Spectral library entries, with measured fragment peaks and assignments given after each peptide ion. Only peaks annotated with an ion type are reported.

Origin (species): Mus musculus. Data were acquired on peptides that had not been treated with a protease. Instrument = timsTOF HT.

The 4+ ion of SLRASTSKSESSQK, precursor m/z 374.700
249.141;15.5 b5-H2O^2
258.146;16.7 b5^2
339.217;14.6 b3-H2O
344.198;13.6 y3-H2O
357.221;29.8 b3
410.255;22.5 b4-H2O
431.229;16.1 y4-H2O
449.234;72.6 y4
515.289;22.0 b5
561.267;21.4 y11-H2O^2
578.278;45.1 y5
598.331;32.7 b6-H2O
616.340;48.1 b6
647.304;26.7 y6-H2O
648.290;18.0 y6-NH3
665.311;100.0 y6
703.379;21.4 b7
Estimated confidence: 99%

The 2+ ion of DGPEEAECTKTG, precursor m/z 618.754
242.111;5.6 a3
305.182;21.4 y3
330.129;6.9 EEA internal
356.145;7.7 PEE internal
371.156;18.1 a4
381.138;16.6 b4-H2O
399.146;12.0 b4
427.182;8.9 PEEA internal
509.238;25.4 y5
510.189;16.0 b5-H2O
523.728;30.8 y10-H2O^2
528.188;9.6 b5
532.732;100.0 y10^2
581.235;9.6 b11^2
599.234;8.1 b6
609.757;9.2 precursor-H2O^2
610.255;18.5 precursor-NH3^2
638.284;20.6 y6
691.305;11.0 y7-H2O
709.322;56.8 y7
728.272;10.2 b7
838.360;32.4 y8
967.398;8.0 y9
Estimated confidence: 99%

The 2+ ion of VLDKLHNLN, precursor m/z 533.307
480.221;59.3 y4-NH3
483.771;61.1 y8^2
493.290;34.5 KLHN internal
497.246;97.4 y4
524.307;54.9 precursor-H2O^2
524.798;90.3 precursor-NH3^2
569.356;34.5 b5
610.330;59.3 y5
706.423;36.3 b6
738.417;34.5 y6
820.469;34.5 b7
853.459;100.0 y7
949.504;34.5 y8-NH3
966.544;37.2 y8
Estimated confidence: 99%